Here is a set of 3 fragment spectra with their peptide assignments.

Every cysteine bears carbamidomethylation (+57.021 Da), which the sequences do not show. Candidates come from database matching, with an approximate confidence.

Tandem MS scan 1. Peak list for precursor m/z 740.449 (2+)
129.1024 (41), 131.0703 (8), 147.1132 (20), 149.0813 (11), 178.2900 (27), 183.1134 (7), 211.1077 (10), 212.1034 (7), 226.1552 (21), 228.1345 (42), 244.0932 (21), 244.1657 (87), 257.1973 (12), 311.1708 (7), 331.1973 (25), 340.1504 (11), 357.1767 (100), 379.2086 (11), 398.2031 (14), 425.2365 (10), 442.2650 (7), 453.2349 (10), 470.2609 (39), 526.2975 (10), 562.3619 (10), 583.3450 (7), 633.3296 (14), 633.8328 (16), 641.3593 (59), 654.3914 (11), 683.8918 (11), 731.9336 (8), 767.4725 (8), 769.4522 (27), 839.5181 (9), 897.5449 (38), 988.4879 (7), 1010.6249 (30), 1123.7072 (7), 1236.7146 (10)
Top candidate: INELIKKPNVSPK
ID confidence: very high, 99%
Formula: C67H118N18O19; Protein: Cell growth-regulating nucleolar protein (Lyar, Q08288); Position in protein: 81-93; Species: Mus musculus; Observed mass: 1478.883 Da; Order not shown by the fragments: I1-N2, P8-V10
Assigned peaks: 147.1132: y1+, 244.1657: y2+, 331.1973: y3+, 641.3593: y6+, 769.4522: y7+, 897.5449: y8+, 1010.6249: y9+, 1123.7072: y10+, 562.3619: y10++, 228.1345: b2+, 357.1767: b3+, 470.2609: b4+, 583.3450: b5+, 1236.7146: b11+, 129.1024: y1-H2O+, 226.1552: y2-H2O+, 526.2975: y5-H2O+, 211.1077: b2-NH3+, 340.1504: b3-NH3+, 453.2349: b4-NH3+, 442.2650: a4+, 731.9336: prec-NH3++, 212.1034: internal PN, 244.0932: internal NE, 257.1973: internal KK, 311.1708: internal PNV, 398.2031: internal PNVS

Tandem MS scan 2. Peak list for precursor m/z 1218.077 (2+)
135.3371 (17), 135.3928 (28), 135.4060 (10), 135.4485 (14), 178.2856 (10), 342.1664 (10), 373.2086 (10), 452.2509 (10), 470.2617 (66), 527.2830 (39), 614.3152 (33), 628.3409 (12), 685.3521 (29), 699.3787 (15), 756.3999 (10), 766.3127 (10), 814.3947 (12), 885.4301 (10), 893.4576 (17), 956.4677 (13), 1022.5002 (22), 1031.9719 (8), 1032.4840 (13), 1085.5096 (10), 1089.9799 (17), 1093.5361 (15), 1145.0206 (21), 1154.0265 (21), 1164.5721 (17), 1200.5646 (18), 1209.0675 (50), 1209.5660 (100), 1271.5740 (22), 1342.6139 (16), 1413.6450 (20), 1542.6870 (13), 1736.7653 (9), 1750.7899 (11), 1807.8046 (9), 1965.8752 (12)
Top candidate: KKNQEAGHEAAGEEAAEASGPPEK
ID confidence: very high, 99%
Formula: C100H159N31O40; Protein: Cell growth-regulating nucleolar protein (Lyar, Q08288); Position in protein: 221-244; Species: Mus musculus; Observed mass: 2434.139 Da; Order not shown by the fragments: N3-E5, G12-E13, P22-E23
Assigned peaks: 373.2086: y3+, 470.2617: y4+, 527.2830: y5+, 614.3152: y6+, 685.3521: y7+, 814.3947: y8+, 885.4301: y9+, 956.4677: y10+, 1085.5096: y11+, 1271.5740: y13+, 1342.6139: y14+, 1413.6450: y15+, 1542.6870: y16+, 1736.7653: y18+, 1807.8046: y19+, 1089.9799: y22++, 1154.0265: y23++, 628.3409: b5+, 699.3787: b6+, 756.3999: b7+, 893.4576: b8+, 1022.5002: b9+, 1093.5361: b10+, 1164.5721: b11+, 1750.7899: b17+, 1965.8752: b20+, 1031.9719: b21++, 1145.0206: b23++, 452.2509: y4-H2O+, 1209.0675: prec-H2O++, 1209.5660: prec-NH3++

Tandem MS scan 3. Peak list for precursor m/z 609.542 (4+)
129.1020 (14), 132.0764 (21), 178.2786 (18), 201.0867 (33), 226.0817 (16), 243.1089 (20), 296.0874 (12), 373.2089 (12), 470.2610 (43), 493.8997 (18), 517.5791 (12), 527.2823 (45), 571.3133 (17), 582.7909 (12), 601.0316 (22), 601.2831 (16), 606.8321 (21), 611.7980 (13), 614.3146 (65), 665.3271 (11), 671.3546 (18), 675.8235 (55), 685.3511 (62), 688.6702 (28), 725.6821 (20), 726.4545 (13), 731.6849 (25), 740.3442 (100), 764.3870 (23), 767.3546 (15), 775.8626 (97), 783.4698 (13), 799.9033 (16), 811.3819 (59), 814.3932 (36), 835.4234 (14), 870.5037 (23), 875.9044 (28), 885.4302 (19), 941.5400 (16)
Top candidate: KKNQEAGHEAAGEEAAEASGPPEK
ID confidence: high, 90%
Formula: C100H159N31O40; Observed mass: 2434.139 Da; Order not shown by the fragments: N3-A11, G12-E13, P22-K24
Assigned peaks: 373.2089: y3+, 470.2610: y4+, 527.2823: y5+, 614.3146: y6+, 685.3511: y7+, 814.3932: y8+, 885.4302: y9+, 129.1020: b2++, 582.7909: b11++, 675.8235: b13++, 740.3442: b14++, 493.8997: b14+++, 775.8626: b15++, 517.5791: b15+++, 811.3819: b16++, 875.9044: b17++, 767.3546: b15-NH3++, 201.0867: internal EA, 243.1089: internal NQ

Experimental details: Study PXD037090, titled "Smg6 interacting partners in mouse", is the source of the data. Sample species: Mus musculus. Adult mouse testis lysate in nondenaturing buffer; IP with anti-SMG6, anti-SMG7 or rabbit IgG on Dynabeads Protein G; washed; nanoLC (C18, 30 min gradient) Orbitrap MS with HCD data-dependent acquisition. The sample: material: chromatoid body from testis; genotype: control (Smg6 floxed, Ngn3-Cre negative); extract: DDX4 immunoprecipitation (chromatoid body isolation). The digestion used trypsin. The spectra come from LTQ Orbitrap Elite, and fragmentation was by HCD.